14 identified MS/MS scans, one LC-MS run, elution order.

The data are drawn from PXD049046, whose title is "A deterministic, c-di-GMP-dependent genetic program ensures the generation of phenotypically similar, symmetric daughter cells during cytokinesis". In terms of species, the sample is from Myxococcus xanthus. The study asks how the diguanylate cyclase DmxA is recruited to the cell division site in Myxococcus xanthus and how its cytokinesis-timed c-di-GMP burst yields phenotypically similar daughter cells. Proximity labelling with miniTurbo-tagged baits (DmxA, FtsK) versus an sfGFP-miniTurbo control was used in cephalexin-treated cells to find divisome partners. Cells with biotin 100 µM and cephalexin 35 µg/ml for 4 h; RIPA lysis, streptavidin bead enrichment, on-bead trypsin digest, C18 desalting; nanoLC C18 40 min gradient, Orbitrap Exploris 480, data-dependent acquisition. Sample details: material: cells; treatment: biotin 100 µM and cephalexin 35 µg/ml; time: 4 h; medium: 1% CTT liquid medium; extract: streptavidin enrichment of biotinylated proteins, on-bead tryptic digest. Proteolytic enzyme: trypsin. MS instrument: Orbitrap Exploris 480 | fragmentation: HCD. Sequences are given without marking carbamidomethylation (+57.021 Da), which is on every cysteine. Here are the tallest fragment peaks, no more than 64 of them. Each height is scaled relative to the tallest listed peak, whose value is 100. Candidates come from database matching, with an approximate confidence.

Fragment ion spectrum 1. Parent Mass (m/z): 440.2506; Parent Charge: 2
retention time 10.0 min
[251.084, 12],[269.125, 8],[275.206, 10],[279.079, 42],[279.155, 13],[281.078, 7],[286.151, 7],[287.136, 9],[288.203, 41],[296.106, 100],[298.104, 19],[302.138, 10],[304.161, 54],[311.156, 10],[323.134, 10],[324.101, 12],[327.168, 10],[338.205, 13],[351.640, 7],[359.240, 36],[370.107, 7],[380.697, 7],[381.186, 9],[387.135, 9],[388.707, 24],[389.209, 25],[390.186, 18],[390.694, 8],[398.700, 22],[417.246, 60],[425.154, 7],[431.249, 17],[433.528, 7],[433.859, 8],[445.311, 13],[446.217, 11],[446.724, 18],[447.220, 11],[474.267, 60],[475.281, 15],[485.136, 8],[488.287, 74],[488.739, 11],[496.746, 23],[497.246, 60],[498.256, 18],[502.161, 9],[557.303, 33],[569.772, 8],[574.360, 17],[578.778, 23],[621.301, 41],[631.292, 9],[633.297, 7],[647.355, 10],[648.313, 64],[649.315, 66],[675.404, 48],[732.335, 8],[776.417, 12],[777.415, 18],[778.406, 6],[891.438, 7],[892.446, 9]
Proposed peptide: GFTEAVKK
ID confidence: good, 90%
Modifications: none; Calculated monoisotopic mass: 878.4862 Da; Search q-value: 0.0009; Source protein: Elongation factor G 1 (fusA1, Q1D9P5); Neutral mass: 878.487 Da; Order not shown by the fragments: G1-F2, A5-V6
Ion assignments: y2 = 275.206, y6^2 = 338.205, p-18^2 = 431.249, y4 = 445.311, y5 = 574.360, y6 = 675.404

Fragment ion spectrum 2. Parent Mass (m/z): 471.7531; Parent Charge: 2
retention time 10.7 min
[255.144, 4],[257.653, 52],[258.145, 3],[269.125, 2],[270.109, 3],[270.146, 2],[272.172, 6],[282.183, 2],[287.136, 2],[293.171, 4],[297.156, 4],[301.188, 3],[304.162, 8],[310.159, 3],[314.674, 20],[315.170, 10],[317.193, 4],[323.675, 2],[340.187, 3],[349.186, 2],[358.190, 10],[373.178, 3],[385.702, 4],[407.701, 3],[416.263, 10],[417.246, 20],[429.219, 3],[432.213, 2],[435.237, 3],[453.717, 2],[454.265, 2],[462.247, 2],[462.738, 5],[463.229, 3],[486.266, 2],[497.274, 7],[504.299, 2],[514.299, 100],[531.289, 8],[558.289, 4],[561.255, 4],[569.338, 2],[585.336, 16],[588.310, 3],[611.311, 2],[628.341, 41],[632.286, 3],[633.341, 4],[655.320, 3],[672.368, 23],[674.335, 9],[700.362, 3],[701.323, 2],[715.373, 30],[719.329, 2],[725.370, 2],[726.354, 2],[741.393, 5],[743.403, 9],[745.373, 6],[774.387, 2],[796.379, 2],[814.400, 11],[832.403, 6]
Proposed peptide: AGVSPDVAAR
ID confidence: firm, 99%
Modifications: none; Calculated monoisotopic mass: 941.4930 Da; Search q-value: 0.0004; Neutral mass: 941.492 Da; Order not shown by the fragments: A1-V3, A8-R10
Ion assignments: b4-18 = 297.156, y6^2 = 314.674, y3 = 317.193, y7-18^2 = 349.186, y7^2 = 358.190, y4 = 416.263, y5 = 531.289, y6-17 = 611.311, y6 = 628.341, y7 = 715.373

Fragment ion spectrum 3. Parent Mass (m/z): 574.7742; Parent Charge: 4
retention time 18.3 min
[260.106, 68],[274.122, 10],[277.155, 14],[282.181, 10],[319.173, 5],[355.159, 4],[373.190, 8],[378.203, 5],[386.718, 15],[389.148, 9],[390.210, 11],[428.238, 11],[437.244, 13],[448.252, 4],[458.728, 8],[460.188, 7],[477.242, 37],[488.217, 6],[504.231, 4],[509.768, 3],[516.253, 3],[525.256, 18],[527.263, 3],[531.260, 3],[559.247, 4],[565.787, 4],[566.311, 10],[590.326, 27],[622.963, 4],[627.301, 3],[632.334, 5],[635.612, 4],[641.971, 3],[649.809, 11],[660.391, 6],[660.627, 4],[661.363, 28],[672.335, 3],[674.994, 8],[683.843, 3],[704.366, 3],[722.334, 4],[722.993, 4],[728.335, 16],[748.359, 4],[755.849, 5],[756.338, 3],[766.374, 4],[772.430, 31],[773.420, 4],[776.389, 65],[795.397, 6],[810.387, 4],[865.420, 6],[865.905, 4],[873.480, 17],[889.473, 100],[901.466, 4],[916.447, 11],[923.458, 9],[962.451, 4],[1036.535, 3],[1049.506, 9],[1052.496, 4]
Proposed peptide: ICVGHSFELAEHPDESANRK
ID confidence: good, 90%
Modifications: only the fixed ones; Calculated monoisotopic mass: 2295.0702 Da; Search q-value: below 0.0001; Source protein: Rhs element Vgr family protein (MXAN_4800, Q1D312); Neutral mass: 2295.068 Da; Order not shown by the fragments: S6-F7, A10-E11, P13-D14, E15-K20
Ion assignments: b2 = 274.122, b3 = 373.190, y8^2 = 458.728, y9^2 = 527.263, y16^3 = 622.963, y11^2 = 627.301, y17^3 = 641.971, y18^3 = 674.994, y12^2 = 683.843, y6 = 704.366, y19^3 = 728.335, y13^2 = 748.359, y15^2 = 865.420, y8 = 916.447, y17^2 = 962.451
Probably co-isolated: VCLDALSASGR, charge 2, m/z 574.79; its peaks: b2 = 260.106, y3 = 319.173, y4 = 390.210, y5 = 477.242, b4 = 488.217, y6 = 590.326, y7 = 661.363, b6 = 672.335, y8 = 776.389, y9 = 889.473, y10 = 1049.506

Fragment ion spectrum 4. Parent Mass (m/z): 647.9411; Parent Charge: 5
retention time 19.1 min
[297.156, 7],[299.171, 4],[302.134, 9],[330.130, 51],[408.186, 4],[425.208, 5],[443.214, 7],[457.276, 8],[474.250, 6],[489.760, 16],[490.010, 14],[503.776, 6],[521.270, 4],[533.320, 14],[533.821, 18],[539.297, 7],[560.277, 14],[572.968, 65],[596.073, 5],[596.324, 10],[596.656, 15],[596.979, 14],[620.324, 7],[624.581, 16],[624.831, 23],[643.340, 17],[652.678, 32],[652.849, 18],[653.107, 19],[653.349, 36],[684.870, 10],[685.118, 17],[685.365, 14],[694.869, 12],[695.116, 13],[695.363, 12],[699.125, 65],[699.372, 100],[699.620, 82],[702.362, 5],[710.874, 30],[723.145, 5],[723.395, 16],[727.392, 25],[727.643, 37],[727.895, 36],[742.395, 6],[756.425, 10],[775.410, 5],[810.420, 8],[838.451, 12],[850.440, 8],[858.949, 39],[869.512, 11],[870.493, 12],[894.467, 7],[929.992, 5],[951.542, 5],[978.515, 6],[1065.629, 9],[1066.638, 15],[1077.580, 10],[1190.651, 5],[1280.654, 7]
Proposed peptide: DDVLGQLNRPATPAAPAQPAGPRPNAAREER
ID confidence: good, 90%
Modifications: none; Calculated monoisotopic mass: 3234.6606 Da; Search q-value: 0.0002; Source protein: Dihydrolipoyllysine-residue succinyltransferase component of 2-oxoglutarate dehydrogenase complex (sucB, Q1CZK2); Neutral mass: 3234.669 Da; Order not shown by the fragments: D1-V3, G5-R9, P10-T12, A17-Q18, P19-R31
Ion assignments: int(PAQ) = 297.156, int(LGQ) = 299.171, a3 = 302.134, b3 = 330.130, b4-18 = 425.208, b4 = 443.214, y13^3 = 474.250, y16^3 = 572.968, y17^3 = 596.656, y18^3 = 620.324, y19^3 = 652.678, y12-18^2 = 653.349, y13-17^2 = 702.362, y13^2 = 710.874, y22^3 = 742.395, y15^2 = 810.420, y16-17^2 = 850.440, y16^2 = 858.949, y17^2 = 894.467, y18^2 = 929.992, y19^2 = 978.515, b12 = 1280.654

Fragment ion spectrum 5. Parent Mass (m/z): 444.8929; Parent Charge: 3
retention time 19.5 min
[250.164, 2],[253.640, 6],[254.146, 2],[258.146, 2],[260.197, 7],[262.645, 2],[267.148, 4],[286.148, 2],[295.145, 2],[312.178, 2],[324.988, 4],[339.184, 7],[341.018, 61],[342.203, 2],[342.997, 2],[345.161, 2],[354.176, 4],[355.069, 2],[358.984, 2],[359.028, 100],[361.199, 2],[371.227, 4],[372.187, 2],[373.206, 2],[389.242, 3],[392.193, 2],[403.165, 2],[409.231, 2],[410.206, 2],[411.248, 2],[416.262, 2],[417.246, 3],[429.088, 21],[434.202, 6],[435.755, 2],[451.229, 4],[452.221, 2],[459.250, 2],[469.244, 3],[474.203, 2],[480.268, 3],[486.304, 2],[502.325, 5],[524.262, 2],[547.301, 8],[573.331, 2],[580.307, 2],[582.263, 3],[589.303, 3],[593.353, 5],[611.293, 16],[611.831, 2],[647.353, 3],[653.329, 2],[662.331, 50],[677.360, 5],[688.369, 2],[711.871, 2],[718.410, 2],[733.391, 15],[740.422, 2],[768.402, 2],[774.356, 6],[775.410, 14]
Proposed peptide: EKNPMACIELK
ID confidence: good, 90%
Modifications: only the fixed ones; Calculated monoisotopic mass: 1331.6577 Da; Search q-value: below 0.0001; Neutral mass: 1331.657 Da; Order not shown by the fragments: E1-K2, A6-C7, L10-K11
Ion assignments: b2 = 258.146, y2 = 260.197, b3-18 = 354.176, y3-18 = 371.227, b3 = 372.187, y3 = 389.242, b4-18 = 451.229, b4-17 = 452.221, b4 = 469.244, y4 = 502.325, b5-18 = 582.263, y6 = 733.391

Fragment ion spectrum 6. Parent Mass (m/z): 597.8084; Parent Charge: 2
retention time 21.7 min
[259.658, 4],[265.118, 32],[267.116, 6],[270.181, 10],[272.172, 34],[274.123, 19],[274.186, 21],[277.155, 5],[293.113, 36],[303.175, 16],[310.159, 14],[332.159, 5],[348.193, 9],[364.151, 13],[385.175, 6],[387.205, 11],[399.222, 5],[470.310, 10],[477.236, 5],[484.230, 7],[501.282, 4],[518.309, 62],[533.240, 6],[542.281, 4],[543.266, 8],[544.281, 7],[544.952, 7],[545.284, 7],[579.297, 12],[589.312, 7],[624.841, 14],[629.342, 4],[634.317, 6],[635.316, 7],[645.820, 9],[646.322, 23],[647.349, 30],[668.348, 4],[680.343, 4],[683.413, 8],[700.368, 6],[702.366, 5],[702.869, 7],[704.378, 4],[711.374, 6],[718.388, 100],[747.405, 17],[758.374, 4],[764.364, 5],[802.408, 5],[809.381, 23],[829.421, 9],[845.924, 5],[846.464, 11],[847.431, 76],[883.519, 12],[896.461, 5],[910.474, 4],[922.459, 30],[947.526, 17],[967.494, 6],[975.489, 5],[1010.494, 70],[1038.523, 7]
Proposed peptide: ALYEAEPVFR
ID confidence: firm, 99%
Modifications: none; Calculated monoisotopic mass: 1193.6081 Da; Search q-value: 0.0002; Source protein: Phenolphthiocerol/phthiocerol polyketide synthase subunit E (HNV28_00630, A0A7Y4IDI4); Neutral mass: 1193.602 Da; Order not shown by the fragments: A1-L2, P7-R10
Ion assignments: b3 = 348.193, int(YEA) = 364.151, b4 = 477.236, y4-17 = 501.282, y4 = 518.309, y5-18 = 629.342, y5 = 647.349, y6 = 718.388, y7-18 = 829.421, y7 = 847.431, y8 = 1010.494

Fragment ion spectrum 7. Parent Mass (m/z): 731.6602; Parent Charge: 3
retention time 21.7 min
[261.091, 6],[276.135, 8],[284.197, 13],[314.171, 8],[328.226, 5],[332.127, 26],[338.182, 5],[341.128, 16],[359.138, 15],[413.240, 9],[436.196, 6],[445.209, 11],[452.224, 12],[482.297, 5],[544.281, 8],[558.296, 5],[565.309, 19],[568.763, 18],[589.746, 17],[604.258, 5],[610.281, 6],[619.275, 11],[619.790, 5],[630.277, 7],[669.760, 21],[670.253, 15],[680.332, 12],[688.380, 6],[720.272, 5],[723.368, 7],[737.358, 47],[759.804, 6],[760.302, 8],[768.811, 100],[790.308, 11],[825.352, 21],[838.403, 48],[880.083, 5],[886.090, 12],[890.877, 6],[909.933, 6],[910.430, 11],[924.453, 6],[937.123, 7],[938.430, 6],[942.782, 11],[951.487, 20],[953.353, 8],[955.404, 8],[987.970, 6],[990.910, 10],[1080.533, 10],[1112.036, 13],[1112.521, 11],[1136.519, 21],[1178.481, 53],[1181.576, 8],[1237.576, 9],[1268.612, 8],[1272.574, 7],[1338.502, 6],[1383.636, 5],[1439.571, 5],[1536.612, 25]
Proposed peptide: VLAEMLPTCPQYCGHCTR
ID confidence: firm, 99%
Modifications: only the fixed ones; Calculated monoisotopic mass: 2191.9635 Da; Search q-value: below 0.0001; Neutral mass: 2191.959 Da; Order not shown by the fragments: V1-L2, P10-Y12, G14-H15, C16-R18
Ion assignments: int(EM) = 261.091, b3 = 284.197, int(LAE) = 314.171, int(AEM) = 332.127, int(PTC-18) = 341.128, int(PTC) = 359.138, b4 = 413.240, y3 = 436.196, int(LAEM) = 445.209, b5 = 544.281, y9^2 = 589.746, y5 = 630.277, y10^2 = 669.760, y12-18^2 = 759.804, y12-17^2 = 760.302, y12^2 = 768.811, y6 = 790.308, y13^2 = 825.352, y14^2 = 890.877, y15^2 = 955.404, y16^2 = 990.910, y9 = 1178.481, y10 = 1338.502, y11 = 1439.571, y12 = 1536.612
Probably co-isolated: VGIGTFQPKDEKNQDSTELTGDINYR, charge 4, m/z 732.11; its peaks: y2 = 338.182, y3 = 452.224, y4 = 565.309, y5 = 680.332, y6 = 737.358, y7 = 838.403, y8 = 951.487, y9 = 1080.533, y10 = 1181.576, y11 = 1268.612, y12 = 1383.636

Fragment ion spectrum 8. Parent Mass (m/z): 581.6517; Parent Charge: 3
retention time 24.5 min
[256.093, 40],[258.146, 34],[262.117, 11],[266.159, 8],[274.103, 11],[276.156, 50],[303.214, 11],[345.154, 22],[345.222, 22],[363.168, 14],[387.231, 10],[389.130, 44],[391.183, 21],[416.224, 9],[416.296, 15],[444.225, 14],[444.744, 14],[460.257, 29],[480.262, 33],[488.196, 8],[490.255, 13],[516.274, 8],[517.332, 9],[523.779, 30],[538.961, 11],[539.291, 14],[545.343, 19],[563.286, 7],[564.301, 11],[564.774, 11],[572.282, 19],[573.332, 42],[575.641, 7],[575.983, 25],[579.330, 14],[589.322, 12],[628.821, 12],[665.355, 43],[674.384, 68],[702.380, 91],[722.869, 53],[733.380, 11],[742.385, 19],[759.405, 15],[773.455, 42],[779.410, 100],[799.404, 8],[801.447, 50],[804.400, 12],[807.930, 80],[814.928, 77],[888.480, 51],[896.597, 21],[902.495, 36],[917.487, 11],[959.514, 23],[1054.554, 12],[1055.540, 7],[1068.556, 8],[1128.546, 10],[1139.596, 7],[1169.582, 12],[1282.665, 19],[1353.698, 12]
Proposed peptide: KPGMSREDLLEINLK
ID confidence: good, 90%
Modifications: none; Calculated monoisotopic mass: 1741.9397 Da; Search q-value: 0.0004; Source protein: Malate dehydrogenase (mdh, Q6ZZC6); Neutral mass: 1741.933 Da; Order not shown by the fragments: G3-L10, I12-N13, L14-K15
Ion assignments: y14^3 = 538.961, y14^3+i = 539.291, b10^2 = 564.301, p-17^3 = 575.983, b11^2 = 628.821, b13-18^2 = 733.380, b13^2 = 742.385, y13^2 = 759.405, y14^2 = 807.930

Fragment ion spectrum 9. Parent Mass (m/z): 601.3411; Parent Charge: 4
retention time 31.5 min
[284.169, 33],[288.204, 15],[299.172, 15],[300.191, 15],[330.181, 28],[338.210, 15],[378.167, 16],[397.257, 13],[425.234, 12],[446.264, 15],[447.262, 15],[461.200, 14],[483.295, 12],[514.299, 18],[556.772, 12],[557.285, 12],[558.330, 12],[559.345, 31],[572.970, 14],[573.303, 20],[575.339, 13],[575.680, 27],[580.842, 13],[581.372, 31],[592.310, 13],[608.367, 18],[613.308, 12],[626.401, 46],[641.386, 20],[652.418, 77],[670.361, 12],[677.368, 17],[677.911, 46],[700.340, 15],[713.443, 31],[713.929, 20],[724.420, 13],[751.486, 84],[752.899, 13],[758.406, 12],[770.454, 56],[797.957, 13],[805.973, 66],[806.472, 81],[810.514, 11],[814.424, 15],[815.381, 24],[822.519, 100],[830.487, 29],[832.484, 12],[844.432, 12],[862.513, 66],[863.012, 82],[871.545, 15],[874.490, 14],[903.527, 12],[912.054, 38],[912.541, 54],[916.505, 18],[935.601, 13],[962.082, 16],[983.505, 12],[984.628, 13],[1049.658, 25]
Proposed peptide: EILSKPGLSNDAQNLAVAALLHK
ID confidence: good, 90%
Modifications: none; Calculated monoisotopic mass: 2401.3329 Da; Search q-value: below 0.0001; Neutral mass: 2401.335 Da; Order not shown by the fragments: E1-K5, P6-Q13, A19-L20, H22-K23
Ion assignments: y2 = 284.169, int(NLA) = 299.172, b3-18 = 338.210, y3 = 397.257, b4-18 = 425.234, y11-17^2 = 580.842, y5 = 581.372, y6 = 652.418, y7 = 751.486, y8 = 822.519, y18^2 = 916.505, y9 = 935.601, y10 = 1049.658

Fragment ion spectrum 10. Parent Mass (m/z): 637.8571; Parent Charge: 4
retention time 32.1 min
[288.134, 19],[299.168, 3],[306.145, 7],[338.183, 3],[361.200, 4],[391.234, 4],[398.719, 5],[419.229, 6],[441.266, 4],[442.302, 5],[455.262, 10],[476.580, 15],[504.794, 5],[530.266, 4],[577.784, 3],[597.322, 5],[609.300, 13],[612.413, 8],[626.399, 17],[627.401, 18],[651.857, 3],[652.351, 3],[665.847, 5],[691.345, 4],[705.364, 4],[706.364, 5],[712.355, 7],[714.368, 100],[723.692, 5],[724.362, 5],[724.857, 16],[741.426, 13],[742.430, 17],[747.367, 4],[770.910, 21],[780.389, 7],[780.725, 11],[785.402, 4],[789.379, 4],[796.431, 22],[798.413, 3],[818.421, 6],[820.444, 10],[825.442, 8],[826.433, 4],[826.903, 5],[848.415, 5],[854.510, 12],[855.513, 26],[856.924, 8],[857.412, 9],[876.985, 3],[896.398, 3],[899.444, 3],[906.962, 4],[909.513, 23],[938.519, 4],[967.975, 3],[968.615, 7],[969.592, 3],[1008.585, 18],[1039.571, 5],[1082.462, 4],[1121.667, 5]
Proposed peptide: KGPLGSAGQLVIPIGTPMEEIERR
ID confidence: good, 90%
Modifications: none; Calculated monoisotopic mass: 2547.3843 Da; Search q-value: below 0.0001; Neutral mass: 2547.399 Da; Order not shown by the fragments: K1-Q9, G15-T16, P17-R24
Ion assignments: b9^2 = 398.719, b10^2 = 455.262, y12^3 = 476.580, b11^2 = 504.794, y8^2 = 530.266, y10^2 = 609.300, y11^2 = 665.847, y12-18^2 = 705.364, y12^2 = 714.368, y13^2 = 770.910, b9 = 796.431, y14^2 = 820.444, y15^2 = 876.985, b10 = 909.513, b11 = 1008.585, b12 = 1121.667

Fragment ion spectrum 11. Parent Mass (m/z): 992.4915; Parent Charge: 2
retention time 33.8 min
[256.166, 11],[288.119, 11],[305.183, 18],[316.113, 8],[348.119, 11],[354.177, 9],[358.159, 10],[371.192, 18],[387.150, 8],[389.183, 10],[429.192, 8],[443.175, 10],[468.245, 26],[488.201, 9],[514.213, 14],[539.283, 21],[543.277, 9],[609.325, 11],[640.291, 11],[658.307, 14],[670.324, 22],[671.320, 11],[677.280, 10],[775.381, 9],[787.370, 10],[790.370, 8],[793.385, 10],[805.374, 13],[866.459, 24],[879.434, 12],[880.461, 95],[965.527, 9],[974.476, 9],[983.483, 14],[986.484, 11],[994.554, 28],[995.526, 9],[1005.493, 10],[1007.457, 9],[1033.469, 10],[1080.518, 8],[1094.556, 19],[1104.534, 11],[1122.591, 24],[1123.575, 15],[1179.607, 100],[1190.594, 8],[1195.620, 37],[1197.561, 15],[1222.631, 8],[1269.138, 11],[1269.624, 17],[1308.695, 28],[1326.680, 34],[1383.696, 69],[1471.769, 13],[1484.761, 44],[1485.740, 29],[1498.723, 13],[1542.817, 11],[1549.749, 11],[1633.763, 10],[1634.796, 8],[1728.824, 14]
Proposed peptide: AALDETGFGELPIMAYSAK
ID confidence: firm, 99%
Modifications: none; Calculated monoisotopic mass: 1982.9659 Da; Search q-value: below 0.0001; Neutral mass: 1982.968 Da; Order not shown by the fragments: A1-L3, E10-L11, P12-I13, S17-K19
Ion assignments: b3 = 256.166, int(ETG) = 288.119, y3 = 305.183, int(LDE) = 358.159, b4 = 371.192, y4 = 468.245, y5 = 539.283, b7-18 = 640.291, b7 = 658.307, y6 = 670.324, b8-18 = 787.370, b8 = 805.374, y8 = 880.461, p-18^2 = 983.483, b11 = 1104.534, y10 = 1122.591, y11 = 1179.607, y12 = 1326.680, y13 = 1383.696, y14 = 1484.761, b15-18 = 1498.723, y16 = 1728.824

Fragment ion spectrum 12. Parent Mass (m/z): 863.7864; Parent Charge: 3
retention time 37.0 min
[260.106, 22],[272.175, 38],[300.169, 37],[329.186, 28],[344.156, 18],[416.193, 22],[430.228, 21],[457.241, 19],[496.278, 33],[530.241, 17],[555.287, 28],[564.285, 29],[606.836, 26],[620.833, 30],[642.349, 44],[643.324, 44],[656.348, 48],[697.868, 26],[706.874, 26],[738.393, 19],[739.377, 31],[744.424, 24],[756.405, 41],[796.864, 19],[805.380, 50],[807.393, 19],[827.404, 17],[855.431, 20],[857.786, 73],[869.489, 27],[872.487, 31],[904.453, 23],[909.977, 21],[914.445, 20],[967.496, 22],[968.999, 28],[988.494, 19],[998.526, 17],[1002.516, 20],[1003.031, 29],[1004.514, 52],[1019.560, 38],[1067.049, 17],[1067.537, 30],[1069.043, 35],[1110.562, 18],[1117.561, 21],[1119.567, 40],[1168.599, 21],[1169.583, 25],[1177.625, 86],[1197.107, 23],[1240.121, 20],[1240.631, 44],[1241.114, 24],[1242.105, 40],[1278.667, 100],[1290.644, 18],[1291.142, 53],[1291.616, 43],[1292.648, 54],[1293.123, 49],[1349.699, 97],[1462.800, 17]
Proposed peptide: RPEATSKVEELATGTFQEVILDR
ID confidence: firm, 99%
Modifications: none; Calculated monoisotopic mass: 2588.3446 Da; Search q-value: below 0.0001; Source protein: oxoglutarate dehydrogenase (succinyl-transferring) (HNV28_35180, A0A7Y4IQK5); Neutral mass: 2588.337 Da; Order not shown by the fragments: R1-P2, E3-T5, S6-V8, G14-T15, E18-R23
Ion assignments: b5 = 555.287, b10^2 = 564.285, b11^2 = 620.833, b12^2 = 656.348, b13-18^2 = 697.868, b13^2 = 706.874, y6 = 744.424, p-18^3 = 857.786, b8 = 869.489, y7 = 872.487, b9 = 998.526, y8-17 = 1002.516, y8 = 1019.560, b10-17 = 1110.562, y21^2 = 1168.599, y10 = 1177.625, b11 = 1240.631, y11 = 1278.667, y12 = 1349.699, y13 = 1462.800

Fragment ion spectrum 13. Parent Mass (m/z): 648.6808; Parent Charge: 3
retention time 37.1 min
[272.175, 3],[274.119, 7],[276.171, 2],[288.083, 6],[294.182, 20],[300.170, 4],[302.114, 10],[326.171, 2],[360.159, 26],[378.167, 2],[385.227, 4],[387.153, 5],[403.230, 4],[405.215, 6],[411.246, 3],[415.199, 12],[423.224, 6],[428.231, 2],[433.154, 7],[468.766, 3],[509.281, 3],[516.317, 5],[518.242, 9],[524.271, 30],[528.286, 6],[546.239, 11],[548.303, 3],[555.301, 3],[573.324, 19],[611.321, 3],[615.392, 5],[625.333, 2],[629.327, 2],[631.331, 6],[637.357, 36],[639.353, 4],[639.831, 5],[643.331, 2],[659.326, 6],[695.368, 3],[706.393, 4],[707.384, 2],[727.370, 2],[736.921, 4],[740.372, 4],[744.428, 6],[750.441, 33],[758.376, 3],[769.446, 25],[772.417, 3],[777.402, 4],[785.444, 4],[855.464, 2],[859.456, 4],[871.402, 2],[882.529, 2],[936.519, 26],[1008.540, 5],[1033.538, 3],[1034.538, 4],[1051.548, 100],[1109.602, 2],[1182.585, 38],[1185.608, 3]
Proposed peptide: DDGVVQLSFTLPVPLSEK
ID confidence: good, 90%
Modifications: none; Calculated monoisotopic mass: 1943.0252 Da; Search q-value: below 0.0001; Neutral mass: 1943.021 Da; Order not shown by the fragments: D1-G3, V5-T10, P12-V13, P14-K18
Ion assignments: b3 = 288.083, y7^2 = 385.227, b4 = 387.153, y5 = 573.324, y7 = 769.446, y8 = 882.529
Probably co-isolated: IMDWLITEFK, charge 2, m/z 648.34; its peaks: y2 = 294.182, b3 = 360.159, y3 = 423.224, y4 = 524.271, b4 = 546.239, y5 = 637.357, b5 = 659.326, y6 = 750.441, y7 = 936.519, y8 = 1051.548, y9 = 1182.585

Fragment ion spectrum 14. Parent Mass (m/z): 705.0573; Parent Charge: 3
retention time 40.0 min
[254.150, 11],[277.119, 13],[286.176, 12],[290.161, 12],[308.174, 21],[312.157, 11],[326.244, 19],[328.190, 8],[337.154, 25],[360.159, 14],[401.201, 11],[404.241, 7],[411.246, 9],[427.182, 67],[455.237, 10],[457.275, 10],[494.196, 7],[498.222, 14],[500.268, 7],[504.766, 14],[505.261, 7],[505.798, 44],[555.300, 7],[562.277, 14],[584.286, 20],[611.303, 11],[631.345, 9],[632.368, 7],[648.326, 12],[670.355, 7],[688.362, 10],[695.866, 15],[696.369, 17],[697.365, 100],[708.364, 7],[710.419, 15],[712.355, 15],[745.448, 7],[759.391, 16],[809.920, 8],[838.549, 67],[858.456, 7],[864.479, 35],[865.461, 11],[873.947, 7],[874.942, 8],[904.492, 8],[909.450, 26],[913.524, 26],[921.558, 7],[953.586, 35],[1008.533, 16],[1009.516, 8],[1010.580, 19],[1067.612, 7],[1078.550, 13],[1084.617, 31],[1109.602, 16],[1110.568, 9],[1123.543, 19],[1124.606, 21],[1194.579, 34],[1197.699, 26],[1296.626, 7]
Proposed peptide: VDIFGVVASTGGPPALADVLSK
ID confidence: good, 90%
Modifications: none; Calculated monoisotopic mass: 2112.1467 Da; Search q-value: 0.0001; Source protein: Protein-glutamate methylesterase/protein-glutamine glutaminase 3 (cheB3, Q1CZL0); Neutral mass: 2112.150 Da; Order not shown by the fragments: V1-I3, F4-V6, V7-G11, P14-A15, A17-K22
Ion assignments: y6-17^2 = 308.174, b3 = 328.190, y9^2 = 457.275, y10^2 = 505.798, b6 = 631.345, y6 = 632.368, y7 = 745.448, y9 = 913.524, y10 = 1010.580, y11 = 1067.612
Probably co-isolated: VLLMDPVALGLLR, charge 2, m/z 705.43; its peaks: b3 = 326.244, y8 = 838.549, y9 = 953.586, y10 = 1084.617, y11 = 1197.699